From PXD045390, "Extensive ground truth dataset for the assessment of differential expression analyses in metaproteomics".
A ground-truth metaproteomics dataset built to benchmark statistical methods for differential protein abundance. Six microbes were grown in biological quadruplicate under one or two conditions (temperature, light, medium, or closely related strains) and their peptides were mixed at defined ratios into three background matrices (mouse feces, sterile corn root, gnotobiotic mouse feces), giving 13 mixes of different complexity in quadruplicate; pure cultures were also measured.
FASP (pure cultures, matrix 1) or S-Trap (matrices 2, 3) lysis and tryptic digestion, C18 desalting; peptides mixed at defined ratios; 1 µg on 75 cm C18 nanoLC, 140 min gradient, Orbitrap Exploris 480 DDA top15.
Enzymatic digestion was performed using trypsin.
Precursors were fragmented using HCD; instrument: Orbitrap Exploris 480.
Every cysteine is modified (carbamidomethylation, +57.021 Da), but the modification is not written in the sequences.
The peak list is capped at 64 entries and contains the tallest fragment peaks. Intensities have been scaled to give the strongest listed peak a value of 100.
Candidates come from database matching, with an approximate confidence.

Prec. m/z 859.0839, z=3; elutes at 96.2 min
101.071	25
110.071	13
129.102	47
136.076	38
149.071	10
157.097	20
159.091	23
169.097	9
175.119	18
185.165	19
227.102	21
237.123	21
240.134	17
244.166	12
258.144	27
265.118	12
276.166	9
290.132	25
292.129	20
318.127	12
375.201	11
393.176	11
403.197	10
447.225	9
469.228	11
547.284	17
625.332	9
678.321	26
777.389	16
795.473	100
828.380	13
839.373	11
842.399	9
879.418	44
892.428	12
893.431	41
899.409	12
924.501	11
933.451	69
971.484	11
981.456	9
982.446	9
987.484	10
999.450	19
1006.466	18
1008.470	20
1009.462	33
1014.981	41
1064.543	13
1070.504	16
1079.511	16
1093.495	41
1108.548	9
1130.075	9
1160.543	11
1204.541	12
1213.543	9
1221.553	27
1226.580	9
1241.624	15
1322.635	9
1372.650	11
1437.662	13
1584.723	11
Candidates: {"WMSLVKPAAEQIQSNDVMTAAER": "90%"}
Mods: none; Calculated mass: 2574.2570 Da; Explained intensity: 30%; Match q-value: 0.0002; Measured neutral mass: 2574.230 Da
Annotated peaks:
101.071	25 [immonium Q]
110.071	13 [?]
129.102	47 [?]
136.076	38 [?]
149.071	10 [?]
157.097	20 [?]
159.091	23 [immonium W]
169.097	9 [?]
175.119	18 [y_1]
185.165	19 [?]
227.102	21 [?]
237.123	21 [?]
240.134	17 [internal-PAA]
244.166	12 [?]
258.144	27 [?]
265.118	12 [?]
276.166	9 [?]
290.132	25 [a_2]
292.129	20 [?]
318.127	12 [b_2]
375.201	11 [y_3]
393.176	11 [?]
403.197	10 [?]
447.225	9 [?]
469.228	11 [?]
547.284	17 [y_5]
625.332	9 [?]
678.321	26 [y_6]
777.389	16 [y_7]
795.473	100 [?]
828.380	13 [?]
839.373	11 [?]
842.399	9 [?]
879.418	44 [?]
892.428	12 [y_8]
893.431	41 [?]
899.409	12 [?]
924.501	11 [?]
933.451	69 [?]
971.484	11 [y_18-NH3^2+]
981.456	9 [?]
982.446	9 [?]
987.484	10 [?]
999.450	19 [?]
1006.466	18 [y_9]
1008.470	20 [?]
1009.462	33 [?]
1014.981	41 [b_18^2+]
1064.543	13 [?]
1070.504	16 [?]
1079.511	16 [?]
1093.495	41 [y_10]
1108.548	9 [?]
1130.075	9 [?]
1160.543	11 [?]
1204.541	12 [y_11-NH3]
1213.543	9 [?]
1221.553	27 [y_11]
1226.580	9 [?]
1241.624	15 [b_11]
1322.635	9 [?]
1372.650	11 [?]
1437.662	13 [?]
1584.723	11 [?]
Probable co-eluting peptide: GVTYQYPIAFDEEGKPTEFETR (3+), giving b_2 157.097, b_3 258.144, y_2 276.166, y_7 879.418, y_9 1064.543, y_13 1584.723